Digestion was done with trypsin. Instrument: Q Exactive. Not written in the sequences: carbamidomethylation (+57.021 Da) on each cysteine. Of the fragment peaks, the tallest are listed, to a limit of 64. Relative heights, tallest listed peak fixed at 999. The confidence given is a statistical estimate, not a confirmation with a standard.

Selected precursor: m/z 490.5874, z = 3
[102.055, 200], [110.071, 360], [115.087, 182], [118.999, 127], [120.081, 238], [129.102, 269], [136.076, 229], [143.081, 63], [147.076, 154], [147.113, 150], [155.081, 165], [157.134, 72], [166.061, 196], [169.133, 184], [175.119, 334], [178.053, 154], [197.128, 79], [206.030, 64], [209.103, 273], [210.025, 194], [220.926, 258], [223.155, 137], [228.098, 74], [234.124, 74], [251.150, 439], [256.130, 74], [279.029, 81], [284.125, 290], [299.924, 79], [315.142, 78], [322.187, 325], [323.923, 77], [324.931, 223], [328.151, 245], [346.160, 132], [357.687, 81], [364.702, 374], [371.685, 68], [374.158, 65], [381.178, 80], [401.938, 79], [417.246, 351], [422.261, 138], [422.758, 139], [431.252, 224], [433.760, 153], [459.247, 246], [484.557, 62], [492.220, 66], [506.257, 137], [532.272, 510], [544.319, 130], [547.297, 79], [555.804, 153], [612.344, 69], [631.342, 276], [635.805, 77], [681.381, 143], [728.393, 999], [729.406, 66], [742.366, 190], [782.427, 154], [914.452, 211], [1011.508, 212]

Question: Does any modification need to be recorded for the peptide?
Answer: No reportable modification.

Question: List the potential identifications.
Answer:
* LHAHPGEPVDLER | 99%

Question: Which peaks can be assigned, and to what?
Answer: 175.119 = y1+, 417.246 = y3+, 532.272 = y4+, 631.342 = y5+, 728.393 = y6+, 364.702 = y6++, 914.452 = y8+, 1011.508 = y9+, 506.257 = y9++, 251.150 = b2+, 322.187 = b3+, 459.247 = b4+, 742.366 = b7+, 371.685 = b7++, 223.155 = a2+, 431.252 = a4+, 155.081 = internal PG, 169.133 = internal PV-CO, 197.128 = internal PV, 209.103 = internal HA, 284.125 = internal PGE, 346.160 = internal HAH, 381.178 = internal PGEP, 102.055 = E immonium, 110.071 = H immonium

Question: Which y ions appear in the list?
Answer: y1, y3, y4, y5, y6, y8 and y9.

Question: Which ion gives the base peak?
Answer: You are looking at y6+ at m/z 728.393, which corresponds to the last 6 residues (PVDLER), charge 1+.